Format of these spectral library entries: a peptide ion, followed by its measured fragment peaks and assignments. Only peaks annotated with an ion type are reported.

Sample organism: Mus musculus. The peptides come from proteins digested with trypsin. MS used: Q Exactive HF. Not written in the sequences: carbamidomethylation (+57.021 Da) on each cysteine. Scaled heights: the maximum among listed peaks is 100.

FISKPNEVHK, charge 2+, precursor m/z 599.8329
110.071	15	imm(H)
120.081	17	imm(F)
129.102	72	y1-H2O+
130.086	7	y1-NH3+
147.113	16	y1+
233.165	55	a2+
261.160	15	b2+
266.161	11	y2-H2O+
284.172	14	y2+
341.145	4	internal PNE
348.193	6	b3+
383.241	5	y3+
440.216	7	internal PNEV
526.299	5	y9++
577.275	11	internal PNEVH
705.369	13	y6-H2O+
723.380	100	y6+
851.473	12	y7+
915.492	17	b8+
920.497	13	y8-H2O+
938.507	96	y8+
1052.562	17	b9+
1198.660	88	parent+
Reliability: 99%